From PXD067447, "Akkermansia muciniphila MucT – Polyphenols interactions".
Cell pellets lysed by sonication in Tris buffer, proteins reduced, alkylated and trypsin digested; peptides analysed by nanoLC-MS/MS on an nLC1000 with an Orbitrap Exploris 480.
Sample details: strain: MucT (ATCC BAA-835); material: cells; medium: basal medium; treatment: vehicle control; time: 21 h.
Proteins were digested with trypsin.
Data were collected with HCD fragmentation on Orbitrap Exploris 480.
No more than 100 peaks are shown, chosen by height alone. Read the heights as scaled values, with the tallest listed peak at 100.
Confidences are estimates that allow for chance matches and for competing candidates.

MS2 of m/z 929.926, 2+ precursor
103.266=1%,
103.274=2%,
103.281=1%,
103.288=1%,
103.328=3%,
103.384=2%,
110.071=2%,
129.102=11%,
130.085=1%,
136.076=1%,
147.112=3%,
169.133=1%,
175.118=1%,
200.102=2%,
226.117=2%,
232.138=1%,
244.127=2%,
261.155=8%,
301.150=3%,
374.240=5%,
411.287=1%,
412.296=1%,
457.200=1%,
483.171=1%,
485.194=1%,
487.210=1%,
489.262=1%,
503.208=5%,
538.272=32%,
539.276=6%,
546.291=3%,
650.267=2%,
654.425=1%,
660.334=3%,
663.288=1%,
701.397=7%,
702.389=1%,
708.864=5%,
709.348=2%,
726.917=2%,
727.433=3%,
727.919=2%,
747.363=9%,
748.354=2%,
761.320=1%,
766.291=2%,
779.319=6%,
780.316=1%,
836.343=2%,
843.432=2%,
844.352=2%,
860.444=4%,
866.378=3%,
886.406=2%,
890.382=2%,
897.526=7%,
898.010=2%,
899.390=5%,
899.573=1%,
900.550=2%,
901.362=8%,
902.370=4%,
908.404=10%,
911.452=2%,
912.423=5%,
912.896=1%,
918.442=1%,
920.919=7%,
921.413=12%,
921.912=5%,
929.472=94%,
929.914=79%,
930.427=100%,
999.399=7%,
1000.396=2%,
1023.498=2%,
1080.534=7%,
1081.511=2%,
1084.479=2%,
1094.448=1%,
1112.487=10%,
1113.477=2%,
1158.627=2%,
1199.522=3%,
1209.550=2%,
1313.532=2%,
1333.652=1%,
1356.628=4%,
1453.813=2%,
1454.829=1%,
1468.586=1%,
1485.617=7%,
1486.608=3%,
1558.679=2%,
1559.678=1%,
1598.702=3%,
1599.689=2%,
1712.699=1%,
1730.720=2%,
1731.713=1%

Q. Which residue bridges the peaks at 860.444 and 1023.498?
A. Gap: 163.054 | Match: tyrosine (Y) | Residue mass: 163.063

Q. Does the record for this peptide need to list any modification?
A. No modification to report.

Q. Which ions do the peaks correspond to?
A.
ion	m/z
y1 +K	147.112
y2 +N	261.155
y3 +I	374.240
y4 +D	489.262
y5 +G	546.291
y6 +N	660.334
y7 +S	747.363
y8 +I	860.444
y9 +Y	1023.498
y10 +G	1080.534
y11 +E	1209.550
y12 +F	1356.628
y14 +SD	1558.679
y16 +GD	1730.720
b3 +KGD	301.150
b5 +SD	503.208
b6 +F	650.267
b7 +E	779.319
b8 +G	836.343
b9 +Y	999.399
b10 +I	1112.487
b11 +S	1199.522
b14 +NGD	1485.617
b15 +I	1598.702
y1-H2O	129.102
y1-NH3	130.085
y2-NH3	244.127
y8-NH3	843.432
b5-H2O	485.194
b7-H2O	761.320
b14-NH3	1468.586
precursor-H2O 2+	920.919
precursor-NH3 2+	921.413
immonium Y	136.076
b7 isotope	780.316
precursor-NH3 2+ isotope	921.912
b9 isotope	1000.396
b14 isotope	1486.608
y14 isotope	1559.678
y16 isotope	1731.713

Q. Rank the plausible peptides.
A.
1. KGDSDFEGYISNGDINK, probability 99%

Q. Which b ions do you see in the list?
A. b3, b5, b6, b7, b8, b9, b10, b11, b14 and b15.

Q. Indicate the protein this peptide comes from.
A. Glycoside hydrolase family 31 (Amuc_1008, B2UQU9), residues 1114 to 1130.

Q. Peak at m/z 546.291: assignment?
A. Ion: y5. m/z: 546.291. Corresponds to the last 5 residues (GDINK), charge 1+.